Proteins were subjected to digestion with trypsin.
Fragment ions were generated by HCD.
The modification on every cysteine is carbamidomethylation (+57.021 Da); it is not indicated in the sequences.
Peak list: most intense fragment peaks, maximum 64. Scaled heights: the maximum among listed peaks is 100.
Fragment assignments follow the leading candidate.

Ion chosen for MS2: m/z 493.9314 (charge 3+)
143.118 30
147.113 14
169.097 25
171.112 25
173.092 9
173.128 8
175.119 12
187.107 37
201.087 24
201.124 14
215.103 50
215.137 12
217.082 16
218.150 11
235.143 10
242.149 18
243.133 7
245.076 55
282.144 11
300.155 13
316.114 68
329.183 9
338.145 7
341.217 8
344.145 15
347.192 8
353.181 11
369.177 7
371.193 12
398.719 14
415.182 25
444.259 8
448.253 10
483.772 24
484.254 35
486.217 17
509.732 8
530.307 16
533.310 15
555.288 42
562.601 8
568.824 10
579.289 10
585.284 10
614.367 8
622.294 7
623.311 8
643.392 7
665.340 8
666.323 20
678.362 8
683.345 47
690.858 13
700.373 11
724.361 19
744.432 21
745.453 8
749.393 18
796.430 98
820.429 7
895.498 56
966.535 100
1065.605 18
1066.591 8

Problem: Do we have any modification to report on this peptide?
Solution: Yes. To be listed: deamidation on Q12.

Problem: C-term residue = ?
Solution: It is lysine (K).

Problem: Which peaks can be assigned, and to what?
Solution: y1 +K = 147.11, y2 +A = 218.15, y3 +Q(deam) = 347.19, y4 +H = 484.25, y5 +A = 555.29, y6 +Q = 683.35, y7 +L = 796.43, y7++ = 398.72, y8 +V = 895.50, y8++ = 448.25, y9 +A = 966.54, y9++ = 483.77, y10 +V = 1065.61, y10++ = 533.31, y11++ +A = 568.82, y13++ +DE = 690.86, b2 +VD = 215.10, b3 +E = 344.15, b4 +A = 415.18, b6 +VA = 585.28, y2-NH3 = 201.12, y3-H2O = 329.18, y6-NH3 = 666.32, b12-NH3++ = 623.31, a2 = 187.11, AV-CO internal = 143.12, AV internal = 171.11, EA-CO internal = 173.09, EA internal = 201.09, DE-CO internal = 217.08, LQ internal = 242.15, DE internal = 245.08, EAV-H2O internal = 282.14, EAV internal = 300.16, DEA internal = 316.11, AHQ(deam) internal = 338.15, VLQ internal = 341.22, EAVA internal = 371.19

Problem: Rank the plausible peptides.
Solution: VDEAVAVLQAHQ(deam)AK, 99%